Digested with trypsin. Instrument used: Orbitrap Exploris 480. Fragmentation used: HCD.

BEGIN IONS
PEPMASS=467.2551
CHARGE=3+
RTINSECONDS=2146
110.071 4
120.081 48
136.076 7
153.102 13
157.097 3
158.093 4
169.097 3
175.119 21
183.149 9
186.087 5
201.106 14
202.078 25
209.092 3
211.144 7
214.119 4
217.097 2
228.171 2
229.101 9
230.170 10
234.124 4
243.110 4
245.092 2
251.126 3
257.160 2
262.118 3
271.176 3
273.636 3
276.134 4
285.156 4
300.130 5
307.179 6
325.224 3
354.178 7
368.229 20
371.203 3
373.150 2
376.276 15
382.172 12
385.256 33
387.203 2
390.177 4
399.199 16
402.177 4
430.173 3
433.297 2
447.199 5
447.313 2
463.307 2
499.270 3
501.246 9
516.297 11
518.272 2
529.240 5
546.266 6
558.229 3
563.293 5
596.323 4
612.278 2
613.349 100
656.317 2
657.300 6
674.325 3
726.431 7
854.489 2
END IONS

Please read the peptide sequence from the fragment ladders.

Precursor (3+) at m/z 467.2551: neutral mass 1398.743 Da.

The y ions, taken from the C-terminus, build up from water plus a proton (19.018):
y1 175.119: +156.101 = R
y3 385.256: +210.137 = possibly L/I + P (order not shown)
y4 516.297: +131.041 = M
y5 613.349: +97.052 = P
y6 726.431: +113.082 = L/I
y7 854.489: +128.058 = Q
Between the last y ion and the whole peptide (MH+): 545.26 = unidentified residues

b ions: N-terminus first, starting mass one proton (1.007):
b? 157.097: +156.090 = possibly R, or G + V (order not shown)
b? 214.119: +57.022 = G
b? 285.156: +71.037 = A
b? 399.199: +114.043 = N
b? 546.266: +147.067 = F
b? 674.325: +128.059 = Q

Sequence with mass gaps: (156.090 Da)GANFQLPM(210.137 Da)R. Leu and Ile weigh the same, so both are written L.

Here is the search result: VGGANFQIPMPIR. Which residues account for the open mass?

- VG: calculated 156.090, observed 156.090
- PI: calculated 210.137, observed 210.137
The peptide's calculated mass is 1398.744 Da.

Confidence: firm
Annotation: 175.119 (y(1)), 385.256 (y(3)), 516.297 (y(4)), 613.349 (y(5)), 307.179 (y(5)++), 726.431 (y(6)), 854.489 (y(7)), 157.097 (b(2)), 214.119 (b(3)), 285.156 (b(4)), 399.199 (b(5)), 546.266 (b(6)), 674.325 (b(7)), 158.093 (y(1)-NH3), 271.176 (y(2)-NH3), 368.229 (y(3)-NH3), 499.270 (y(4)-NH3), 596.323 (y(5)-NH3), 382.172 (b(5)-NH3), 529.240 (b(6)-NH3), 656.317 (b(7)-H2O), 657.300 (b(7)-NH3), 257.160 (a(4)), 371.203 (a(5)), 518.272 (a(6)), 183.149 (int(IP-CO)), 186.087 (int(AN)), 201.106 (int(PM-CO)), 211.144 (int(IP)), 229.101 (int(PM)), 234.124 (int(NF-CO)), 243.110 (int(GAN)), 262.118 (int(NF)), 276.134 (int(FQ)), 300.130 (int(GGAN)), 390.177 (int(NFQ)), 120.081 (immonium F)